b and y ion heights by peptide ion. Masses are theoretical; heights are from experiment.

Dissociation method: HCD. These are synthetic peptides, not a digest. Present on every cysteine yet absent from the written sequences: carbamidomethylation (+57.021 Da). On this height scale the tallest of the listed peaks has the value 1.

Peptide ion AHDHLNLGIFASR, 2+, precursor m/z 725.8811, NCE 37
175.119:0.37 [y1]
209.103:0.77 [b2]
324.130:0.61 [b3]
461.189:0.30 [b4]
480.257:0.15 [y4]
564.320:0.09 [y10++]
574.273:0.06 [b5]
621.833:0.05 [y11++]
650.362:0.59 [y6]
688.316:0.08 [b6]
763.446:0.34 [y7]
858.422:0.06 [b8]
877.489:1.00 [y8]
990.573:0.85 [y9]
1127.632:0.74 [y10]
1242.659:0.44 [y11]

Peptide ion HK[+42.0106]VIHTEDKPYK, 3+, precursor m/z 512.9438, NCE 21
147.113:0.19 [y1]
308.172:0.17 [b2]
329.195:0.70 [b5++]
379.719:0.34 [b6++]
407.229:0.17 [y3]
440.724:0.39 [y7++]
444.240:0.14 [b7++]
501.754:1.00 [b8++]
509.254:0.14 [y8++]
520.324:0.16 [b4]
535.324:0.44 [y4]
565.801:0.27 [b9++]
614.328:0.03 [b10++]
615.330:0.33 [y10++]
650.351:0.12 [y5]
657.383:0.18 [b5]
695.859:0.48 [b11++]
700.383:0.43 [y11++]
779.393:0.18 [y6]
880.441:0.33 [y7]

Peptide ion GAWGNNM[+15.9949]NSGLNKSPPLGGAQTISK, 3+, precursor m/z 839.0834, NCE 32
129.066:0.03 [b2]
147.113:0.05 [y1]
234.145:0.19 [y2]
315.145:0.07 [b3]
347.229:0.05 [y3]
372.167:0.07 [b4]
448.277:0.07 [y4]
486.280:0.13 [y10++]
534.806:1.00 [y11++]
576.335:0.04 [y5]
578.322:0.02 [y12++]
642.370:0.03 [y13++]
647.372:0.03 [y6]
699.391:0.02 [y14++]
704.394:0.10 [y7]
747.288:0.03 [b7]
761.415:0.29 [y8]
784.444:0.03 [y16++]
827.960:0.05 [y17++]
874.499:0.11 [y9]
884.981:0.06 [y18++]
958.499:0.03 [y19++]
971.552:0.44 [y10]
1015.520:0.05 [y20++]
1068.605:0.77 [y11]
1072.542:0.05 [y21++]
1101.053:0.13 [y22++]
1118.468:0.01 [b11]
1155.637:0.18 [y12]
1232.511:0.03 [b12]
1397.775:0.03 [y14]
1447.638:0.05 [b14]

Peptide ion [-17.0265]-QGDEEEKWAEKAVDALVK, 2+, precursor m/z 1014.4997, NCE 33
147.113:0.70 [y1]
169.061:0.03 [b2]
246.181:1.00 [y2]
284.088:0.50 [b3]
359.265:0.34 [y3]
413.130:0.85 [b4]
430.302:0.98 [y4]
542.173:0.81 [b5]
545.329:0.45 [y5]
615.348:0.11 [y11++]
644.398:0.22 [y6]
657.286:0.02 [b11++]
671.216:0.38 [b6]
679.396:0.21 [y12++]
692.804:0.23 [b12++]
715.435:0.35 [y7]
742.339:0.14 [b13++]
743.917:0.18 [y13++]
799.852:0.19 [b14++]
808.438:0.08 [y14++]
835.371:0.12 [b15++]
843.530:0.27 [y8]
872.959:0.08 [y15++]
891.913:0.10 [b16++]
941.447:0.06 [b17++]
972.572:0.22 [y9]
985.390:0.42 [b8]
1043.609:0.57 [y10]
1056.427:0.31 [b9]
1185.469:0.29 [b10]
1229.689:0.51 [y11]
1313.564:0.13 [b11]
1357.784:0.11 [y12]
1384.602:0.13 [b12]
1483.670:0.10 [b13]
1486.826:0.04 [y13]
1598.697:0.14 [b14]
1669.734:0.05 [b15]
1782.818:0.05 [b16]

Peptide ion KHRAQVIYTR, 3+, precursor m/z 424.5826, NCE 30
175.119:0.05 [y1]
276.167:0.03 [y2]
311.183:0.02 [b5++]
360.717:0.05 [b6++]
417.259:0.02 [b7++]
439.230:0.14 [y3]
503.793:0.13 [y8++]
552.314:0.10 [y4]
572.323:1.00 [y9++]
621.358:0.01 [b5]
651.382:0.04 [y5]
720.426:0.01 [b6]
850.478:0.03 [y7]

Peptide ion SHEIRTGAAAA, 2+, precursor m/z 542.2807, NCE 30
161.092:0.21 [y2]
225.098:0.94 [b2]
232.129:0.04 [y3]
303.166:0.01 [y4]
354.141:0.27 [b3]
391.201:0.08 [b7++]
426.720:0.34 [b8++]
462.238:1.00 [b9++]
467.225:0.06 [b4]
497.757:0.87 [b10++]
498.765:0.35 [y10++]
617.337:0.11 [y7]
623.326:0.04 [b5]
724.374:0.02 [b6]
730.421:0.36 [y8]
781.395:0.03 [b7]
852.432:0.14 [b8]
859.463:0.98 [y9]
923.469:0.28 [b9]
994.506:0.05 [b10]

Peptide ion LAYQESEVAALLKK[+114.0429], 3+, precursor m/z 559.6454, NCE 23
185.128:0.49 [b2]
251.671:0.01 [y3++]
261.156:0.18 [y1]
308.213:0.18 [y4++]
343.732:0.29 [y5++]
348.192:0.11 [b3]
379.250:0.35 [y6++]
389.251:0.37 [y2]
428.784:0.13 [y7++]
476.250:0.10 [b4]
493.306:0.02 [y8++]
502.335:1.00 [y3]
536.822:0.10 [y9++]
601.343:0.17 [y10++]
605.293:0.11 [b5]
615.419:0.71 [y4]
665.372:0.23 [y11++]
686.456:0.78 [y5]
692.325:0.03 [b6]
746.904:0.79 [y12++]
757.493:0.50 [y6]
782.422:0.49 [y13++]
821.368:0.46 [b7]
856.561:0.07 [y7]
920.436:0.27 [b8]
985.604:0.02 [y8]
991.473:0.17 [b9]
1062.510:0.19 [b10]
1072.636:0.02 [y9]
1175.594:0.03 [b11]
1201.679:0.02 [y10]
1288.678:0.01 [b12]

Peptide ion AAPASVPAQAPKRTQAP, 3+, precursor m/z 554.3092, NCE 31
143.081:0.08 [b2]
240.134:0.06 [b3]
311.171:0.02 [b4]
399.235:0.05 [y7++]
497.272:0.03 [b6]
498.783:0.02 [y9++]
534.301:0.03 [y10++]
582.828:1.00 [y11++]
632.362:0.11 [y12++]
675.878:0.68 [y13++]
711.397:0.52 [y14++]
759.923:0.23 [y15++]
797.463:0.13 [y7]
868.500:0.05 [y8]
1164.648:0.08 [y11]